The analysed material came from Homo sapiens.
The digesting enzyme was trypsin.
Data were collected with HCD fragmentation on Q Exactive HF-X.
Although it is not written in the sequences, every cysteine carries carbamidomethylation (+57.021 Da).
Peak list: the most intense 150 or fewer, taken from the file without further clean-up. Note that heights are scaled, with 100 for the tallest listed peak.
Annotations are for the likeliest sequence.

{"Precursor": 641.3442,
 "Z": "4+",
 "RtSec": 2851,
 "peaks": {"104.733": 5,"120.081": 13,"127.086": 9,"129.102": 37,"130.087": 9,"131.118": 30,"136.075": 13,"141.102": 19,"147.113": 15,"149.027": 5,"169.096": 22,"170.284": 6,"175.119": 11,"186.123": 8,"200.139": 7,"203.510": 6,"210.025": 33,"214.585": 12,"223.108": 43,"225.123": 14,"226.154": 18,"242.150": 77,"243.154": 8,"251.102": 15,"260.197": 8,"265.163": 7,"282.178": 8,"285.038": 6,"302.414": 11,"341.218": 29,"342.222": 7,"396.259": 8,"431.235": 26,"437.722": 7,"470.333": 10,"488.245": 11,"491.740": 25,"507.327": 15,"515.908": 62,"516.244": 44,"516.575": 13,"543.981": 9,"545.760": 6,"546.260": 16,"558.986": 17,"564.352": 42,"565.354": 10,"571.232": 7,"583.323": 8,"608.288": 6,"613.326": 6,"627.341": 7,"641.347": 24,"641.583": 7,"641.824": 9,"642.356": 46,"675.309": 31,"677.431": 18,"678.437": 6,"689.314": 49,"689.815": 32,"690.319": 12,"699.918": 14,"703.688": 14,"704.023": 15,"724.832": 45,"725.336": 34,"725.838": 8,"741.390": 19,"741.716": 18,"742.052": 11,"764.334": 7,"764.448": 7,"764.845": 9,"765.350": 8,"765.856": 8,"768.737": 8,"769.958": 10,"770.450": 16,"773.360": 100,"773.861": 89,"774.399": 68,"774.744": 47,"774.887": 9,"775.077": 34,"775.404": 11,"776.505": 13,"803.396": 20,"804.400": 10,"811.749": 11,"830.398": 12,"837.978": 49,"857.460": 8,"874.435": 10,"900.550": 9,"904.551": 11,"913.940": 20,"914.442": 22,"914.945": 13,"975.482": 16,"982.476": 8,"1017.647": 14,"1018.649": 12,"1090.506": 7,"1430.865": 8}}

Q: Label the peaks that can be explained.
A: 175.119 is y1 | 431.235 is y4 | 546.260 is y5 | 675.309 is y6 | 803.396 is y7 | 874.435 is y8 | 437.722 is y8^2 | 975.482 is y9 | 488.245 is y9^2 | 1090.506 is y10 | 545.760 is y10^2 | 689.314 is y13^2 | 724.832 is y14^2 | 773.360 is y15^2 | 515.908 is y15^3 | 913.940 is y18^2 | 703.688 is y21^3 | 741.390 is y22^3 | 774.399 is y23^3 | 242.150 is b2 | 341.218 is b3 | 904.551 is b9 | 1017.647 is b10 | 764.845 is y15-17^2 | 225.123 is b2-17 | 141.102 is PA-28 internal | 169.096 is PA internal | 200.139 is AK internal | 226.154 is PK internal | 282.178 is PAL internal | 396.259 is LGPK internal | 507.327 is PKPAL internal | 571.232 is PAGTED internal | 243.154 is b2 iso1 | 342.222 is b3 iso1 | 516.244 is y15^3 iso1 | 516.575 is y15^3 iso2 | 689.815 is y13^2 iso1 | 690.319 is y13^2 iso2 | 704.023 is y21^3 iso1 | 725.336 is y14^2 iso1 | 725.838 is y14^2 iso2 | 765.350 is y15-17^2 iso1 | 765.856 is y15-17^2 iso2 | 773.861 is y15^2 iso1 | 804.400 is y7 iso1 | 914.442 is y18^2 iso1 | 914.945 is y18^2 iso2 | 1018.649 is b10 iso1

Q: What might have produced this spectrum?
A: LQVLGPKPALPAGTEDTAKEDAANR
Confidence in the match: very high
Close rivals: none